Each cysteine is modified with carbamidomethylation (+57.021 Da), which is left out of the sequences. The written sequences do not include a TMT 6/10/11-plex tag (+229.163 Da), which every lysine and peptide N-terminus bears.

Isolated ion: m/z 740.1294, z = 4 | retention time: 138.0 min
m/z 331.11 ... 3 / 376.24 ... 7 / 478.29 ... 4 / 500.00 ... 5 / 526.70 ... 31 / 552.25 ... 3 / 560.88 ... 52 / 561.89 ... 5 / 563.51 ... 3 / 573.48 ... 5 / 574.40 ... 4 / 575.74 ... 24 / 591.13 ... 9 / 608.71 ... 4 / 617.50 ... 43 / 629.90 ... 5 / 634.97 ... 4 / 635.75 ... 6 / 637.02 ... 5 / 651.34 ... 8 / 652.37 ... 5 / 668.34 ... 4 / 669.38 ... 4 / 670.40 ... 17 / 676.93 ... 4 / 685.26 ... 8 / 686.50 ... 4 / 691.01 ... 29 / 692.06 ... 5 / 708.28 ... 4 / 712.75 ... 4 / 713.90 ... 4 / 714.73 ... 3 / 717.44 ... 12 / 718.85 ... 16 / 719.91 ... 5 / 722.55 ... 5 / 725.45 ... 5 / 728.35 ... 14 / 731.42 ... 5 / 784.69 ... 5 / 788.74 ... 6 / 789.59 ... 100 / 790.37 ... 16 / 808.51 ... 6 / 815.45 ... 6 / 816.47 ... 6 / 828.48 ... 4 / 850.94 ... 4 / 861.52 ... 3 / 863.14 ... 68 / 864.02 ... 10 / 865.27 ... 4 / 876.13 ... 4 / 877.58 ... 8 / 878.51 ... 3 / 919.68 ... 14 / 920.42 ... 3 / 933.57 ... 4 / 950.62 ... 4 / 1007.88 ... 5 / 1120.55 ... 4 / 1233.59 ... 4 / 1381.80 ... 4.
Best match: ICTICNELFPENVYSVHFEK
How sure: probable, 90%
Other possibilities: none in contention
Molecular formula: C128[13C]8H207N29[15N]2O38S2; Monoisotopic mass: 2956.4869 Da; Error: +0.5 ppm; Share of listed intensity explained: 58%; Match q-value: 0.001; Protein: Activity-dependent neuroprotector homeobox protein (ADNP, Q9H2P0); Protein positions: 448-467; Organism: Homo sapiens; Residues the ladder does not order: I1-I4, N6-E7, P10-E19
What each peak is:
- 376.24: y1
- 526.70: y11+++
- 863.14: y12++
- 575.74: y12+++
- 919.68: y13++
- 717.44: b4
- 877.58: b5
- 1120.55: b7
- 560.88: b7++
- 1233.59: b8
- 617.50: b8++
- 691.01: b9++
- 789.59: y4 or y11++
- 878.51: b5 isotope

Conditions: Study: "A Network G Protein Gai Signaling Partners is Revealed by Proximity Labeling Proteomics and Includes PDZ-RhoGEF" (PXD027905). The origin of the sample is Homo sapiens. Proteolysis: trypsin. Instrument used: Orbitrap Fusion. Fragmentation used: CID. Fragments were measured at unit resolution, so match them within 0.5 m/z.